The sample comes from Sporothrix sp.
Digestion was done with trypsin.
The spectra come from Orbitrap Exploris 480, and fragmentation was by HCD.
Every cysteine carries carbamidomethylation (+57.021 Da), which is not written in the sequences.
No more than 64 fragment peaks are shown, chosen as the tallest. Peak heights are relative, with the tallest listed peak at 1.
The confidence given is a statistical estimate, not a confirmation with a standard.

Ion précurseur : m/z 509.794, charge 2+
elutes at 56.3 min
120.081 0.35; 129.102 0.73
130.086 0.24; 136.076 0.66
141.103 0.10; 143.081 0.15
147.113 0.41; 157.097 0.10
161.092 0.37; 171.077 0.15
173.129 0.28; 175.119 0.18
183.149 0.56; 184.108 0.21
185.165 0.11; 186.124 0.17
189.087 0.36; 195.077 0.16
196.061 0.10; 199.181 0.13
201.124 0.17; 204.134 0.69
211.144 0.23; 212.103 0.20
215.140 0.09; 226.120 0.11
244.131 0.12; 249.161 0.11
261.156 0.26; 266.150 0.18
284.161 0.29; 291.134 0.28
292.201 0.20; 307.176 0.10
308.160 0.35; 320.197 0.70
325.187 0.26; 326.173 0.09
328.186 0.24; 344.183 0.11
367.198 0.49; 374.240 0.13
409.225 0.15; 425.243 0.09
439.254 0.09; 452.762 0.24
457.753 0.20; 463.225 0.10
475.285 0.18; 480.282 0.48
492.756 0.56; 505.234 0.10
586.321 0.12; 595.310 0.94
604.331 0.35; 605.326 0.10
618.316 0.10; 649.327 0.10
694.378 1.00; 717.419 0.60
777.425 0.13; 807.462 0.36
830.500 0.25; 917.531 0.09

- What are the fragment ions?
  147.113 is y1, 261.156 is y2, 374.240 is y3, 475.285 is y4, 604.331 is y5, 717.419 is y6, 830.500 is y7, 917.531 is y8, 189.087 is b2, 129.102 is y1-H2O, 130.086 is y1-NH3, 244.131 is y2-NH3, 586.321 is y5-H2O, 171.077 is b2-H2O, 284.161 is b3-H2O, 161.092 is a2, 326.173 is int. LET-H2O, 344.183 is int. LET

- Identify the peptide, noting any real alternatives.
    TSILETLNK [0.99]
Another precursor seems to contribute: NPIVDLYGK (2+, m/z 509.78): 204.134 is y2, 212.103 is b2, 325.187 is b3, 367.198 is y3, 480.282 is y4, 595.310 is y5, 694.378 is y6, 807.462 is y7